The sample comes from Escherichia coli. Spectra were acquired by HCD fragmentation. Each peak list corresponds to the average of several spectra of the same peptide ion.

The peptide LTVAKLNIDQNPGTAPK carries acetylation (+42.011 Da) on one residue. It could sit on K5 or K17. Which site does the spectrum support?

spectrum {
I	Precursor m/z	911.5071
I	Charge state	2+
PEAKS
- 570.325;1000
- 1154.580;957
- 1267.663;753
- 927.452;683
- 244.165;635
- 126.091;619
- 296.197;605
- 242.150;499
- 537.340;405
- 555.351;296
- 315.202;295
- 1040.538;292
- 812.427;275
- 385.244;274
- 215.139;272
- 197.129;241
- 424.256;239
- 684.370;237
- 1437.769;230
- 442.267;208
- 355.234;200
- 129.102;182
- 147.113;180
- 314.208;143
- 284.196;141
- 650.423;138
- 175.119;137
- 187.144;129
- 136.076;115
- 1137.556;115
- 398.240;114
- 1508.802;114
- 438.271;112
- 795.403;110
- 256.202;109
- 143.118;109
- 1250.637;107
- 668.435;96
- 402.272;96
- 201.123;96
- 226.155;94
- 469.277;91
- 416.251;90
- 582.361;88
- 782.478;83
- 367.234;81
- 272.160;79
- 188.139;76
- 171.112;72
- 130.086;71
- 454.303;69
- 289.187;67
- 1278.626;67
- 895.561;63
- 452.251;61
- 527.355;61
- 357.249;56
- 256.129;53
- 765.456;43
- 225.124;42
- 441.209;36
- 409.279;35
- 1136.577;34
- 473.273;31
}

Localized to K5: LTVAK(+42.01)LNIDQNPGTAPK. The ions y6 at 570.325, y11 at 1154.580 and y12 at 1267.663 fit K5 and not K17.

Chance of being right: 99%
Annotated peaks:
570.33 y6
1154.58 y11
1267.66 y12
927.45 y9
244.17 y2
126.09 imm(K(ac)-NH3)
296.20 b3-H2O
242.15 int. AK(+42.01)
537.34 b5-H2O
555.35 b5
315.20 y3
1040.54 y10
812.43 y8
385.24 b4
215.14 b2
197.13 b2-H2O
684.37 y7
1437.77 y13
442.27 int. TVAK(+42.01)
355.23 int. AK(+42.01)L
129.10 y1-H2O
147.11 y1
314.21 b3
284.20 int. K(+42.01)L
650.42 b6-H2O
187.14 a2
1137.56 y11-NH3
398.24 y4-H2O
1508.80 y14
795.40 y8-NH3
256.20 int. K(+42.01)L-CO
143.12 imm(K(ac))
1250.64 y12-NH3
668.44 b6
201.12 int. TV
226.16 y2-H2O
469.28 int. AK(+42.01)LN
416.25 y4
782.48 b7
367.23 b4-H2O
272.16 int. TVA
171.11 int. VA
130.09 y1-NH3
454.30 int. VAK(+42.01)L
895.56 b8
527.36 a5
357.25 a4
256.13 int. PGT
765.46 b7-NH3
1136.58 y11-H2O
473.27 y5